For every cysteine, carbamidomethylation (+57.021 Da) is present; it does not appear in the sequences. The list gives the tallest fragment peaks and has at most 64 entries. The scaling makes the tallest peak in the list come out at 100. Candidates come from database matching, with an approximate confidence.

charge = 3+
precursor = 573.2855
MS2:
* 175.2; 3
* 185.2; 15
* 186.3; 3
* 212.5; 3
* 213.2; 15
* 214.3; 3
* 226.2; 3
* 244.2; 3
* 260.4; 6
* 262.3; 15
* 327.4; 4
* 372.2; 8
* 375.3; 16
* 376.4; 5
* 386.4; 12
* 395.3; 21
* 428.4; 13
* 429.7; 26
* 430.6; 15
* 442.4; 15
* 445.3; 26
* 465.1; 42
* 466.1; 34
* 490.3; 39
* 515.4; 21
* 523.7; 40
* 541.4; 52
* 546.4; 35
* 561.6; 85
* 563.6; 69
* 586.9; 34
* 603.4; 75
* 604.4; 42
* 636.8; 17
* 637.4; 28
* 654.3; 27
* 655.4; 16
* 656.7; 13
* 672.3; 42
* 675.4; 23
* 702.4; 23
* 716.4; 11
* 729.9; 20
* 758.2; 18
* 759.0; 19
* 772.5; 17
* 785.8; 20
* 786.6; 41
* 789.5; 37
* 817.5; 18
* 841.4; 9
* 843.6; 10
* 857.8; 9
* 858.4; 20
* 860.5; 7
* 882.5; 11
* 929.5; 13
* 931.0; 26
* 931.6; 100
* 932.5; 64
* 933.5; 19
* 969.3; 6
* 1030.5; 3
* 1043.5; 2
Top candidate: LANELMDAANETGGAIK
Posterior probability: 99%
Could also be: none
Precursor error: -0.3 ppm | Order taken from the database: L1-A2, N3-L5, G13-A15
What each peak is:
b2	185.2
y2	260.4
y8-H2O²⁺	386.4
y8²⁺	395.3
b4 or y5-NH3	428.4
b8²⁺	429.7
y5	445.3
b9²⁺	465.1
y11²⁺	523.7
b5	541.4
y6	546.4
b11²⁺	586.9
b6-H2O	654.3
b6	672.3
y7	675.4
b15²⁺	729.9
y8-NH3	772.5
b16²⁺	786.6
y8	789.5
b8-NH3	841.4
b8	858.4
y9	860.5
b9	929.5
y10	931.6
y10 13C	932.5
b10	1043.5

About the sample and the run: Species in the dataset: Synechococcus sp. and Picosynechococcus sp. PCC 7002. The sample: strain: PCC 7002; material: cells; medium: A+ medium, 37 °C, continuous light; treatment: biotin-phenol 2.5 mM 30 min then H2O2 10 mM 1 min (APEX2 labelling); extract: streptavidin enrichment of biotinylated proteins, on-bead trypsin digest. The enzyme used for digestion was trypsin. What were the spectra measured on? Q Exactive HF-X. Fragment m/z values are accurate only to about 0.5.